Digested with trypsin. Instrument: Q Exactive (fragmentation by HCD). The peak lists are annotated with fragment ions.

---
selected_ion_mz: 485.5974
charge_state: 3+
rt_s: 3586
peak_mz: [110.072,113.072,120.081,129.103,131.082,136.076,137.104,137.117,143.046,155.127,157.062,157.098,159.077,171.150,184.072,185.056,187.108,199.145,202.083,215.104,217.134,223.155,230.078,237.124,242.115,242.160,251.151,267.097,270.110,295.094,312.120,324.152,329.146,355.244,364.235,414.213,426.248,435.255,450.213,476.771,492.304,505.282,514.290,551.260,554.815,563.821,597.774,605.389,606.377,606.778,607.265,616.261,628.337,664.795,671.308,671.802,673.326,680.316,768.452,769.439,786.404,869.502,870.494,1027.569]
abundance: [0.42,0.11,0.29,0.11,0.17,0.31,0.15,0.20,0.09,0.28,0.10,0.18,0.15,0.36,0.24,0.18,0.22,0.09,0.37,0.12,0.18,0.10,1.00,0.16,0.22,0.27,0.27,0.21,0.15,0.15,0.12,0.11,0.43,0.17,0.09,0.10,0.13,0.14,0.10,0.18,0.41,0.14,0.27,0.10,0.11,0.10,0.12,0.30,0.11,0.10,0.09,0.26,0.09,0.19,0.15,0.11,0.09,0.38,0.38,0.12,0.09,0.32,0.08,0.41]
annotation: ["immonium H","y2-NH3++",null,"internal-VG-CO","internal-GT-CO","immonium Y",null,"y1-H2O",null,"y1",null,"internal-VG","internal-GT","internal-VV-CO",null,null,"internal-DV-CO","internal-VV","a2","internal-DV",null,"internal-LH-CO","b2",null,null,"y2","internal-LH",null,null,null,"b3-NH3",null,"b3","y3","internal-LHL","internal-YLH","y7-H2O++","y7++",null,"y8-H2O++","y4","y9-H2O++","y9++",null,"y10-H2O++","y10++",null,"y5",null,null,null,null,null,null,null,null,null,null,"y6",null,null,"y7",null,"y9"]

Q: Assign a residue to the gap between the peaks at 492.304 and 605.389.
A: Gap: 113.085 | Match: leucine or isoleucine (L/I) | Residue mass: 113.084

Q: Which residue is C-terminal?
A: Lysine (K).

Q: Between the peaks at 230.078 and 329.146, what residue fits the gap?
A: The difference is 99.068, which corresponds to valine (V), residue mass 99.068.

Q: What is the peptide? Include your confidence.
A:
1) NDVVGTTYLHLSK(+8.01) (confidence 0.99)

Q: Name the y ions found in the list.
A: y1, y2, y3, y4, y5, y6, y7, y9 and y10.